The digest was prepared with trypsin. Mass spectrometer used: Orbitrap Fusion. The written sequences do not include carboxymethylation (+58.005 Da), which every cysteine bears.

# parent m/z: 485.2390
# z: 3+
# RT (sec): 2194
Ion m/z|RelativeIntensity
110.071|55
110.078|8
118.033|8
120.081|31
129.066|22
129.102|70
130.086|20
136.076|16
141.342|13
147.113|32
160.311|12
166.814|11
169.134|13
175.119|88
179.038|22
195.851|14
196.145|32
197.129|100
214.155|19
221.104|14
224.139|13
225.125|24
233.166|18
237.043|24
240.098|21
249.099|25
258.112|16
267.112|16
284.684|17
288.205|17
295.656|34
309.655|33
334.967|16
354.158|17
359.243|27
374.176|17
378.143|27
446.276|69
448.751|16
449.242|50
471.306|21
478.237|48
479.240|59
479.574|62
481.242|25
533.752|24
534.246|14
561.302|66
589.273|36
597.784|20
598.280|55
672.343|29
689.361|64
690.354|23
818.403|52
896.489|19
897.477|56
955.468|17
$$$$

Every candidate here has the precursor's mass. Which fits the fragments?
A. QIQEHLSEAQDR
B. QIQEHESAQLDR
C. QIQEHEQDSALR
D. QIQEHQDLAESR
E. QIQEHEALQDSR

QIQEHEQDSALR, listed as C.

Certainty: 0.99
Marked peaks: 110.071 = immonium H; 175.119 = y1; 214.155 = a2; 224.139 = b2-H2O; 225.125 = b2-NH3; 240.098 = int QE-H2O; 249.099 = int EH-H2O; 258.112 = int QE; 267.112 = int EH; 288.205 = y2; 309.655 = b5-H2O^2+; 359.243 = y3; 374.176 = b6-H2O^2+; 446.276 = y4; 478.237 = y8^2+; 479.240 = prec-H2O^3+; 479.574 = prec-H2O^3+ isotope; 481.242 = b4-H2O; 533.752 = y9-H2O^2+; 534.246 = y9-NH3^2+; 561.302 = y5; 597.784 = y10-H2O^2+; 598.280 = y10-NH3^2+; 672.343 = y6-NH3; 689.361 = y6; 818.403 = y7; 955.468 = y8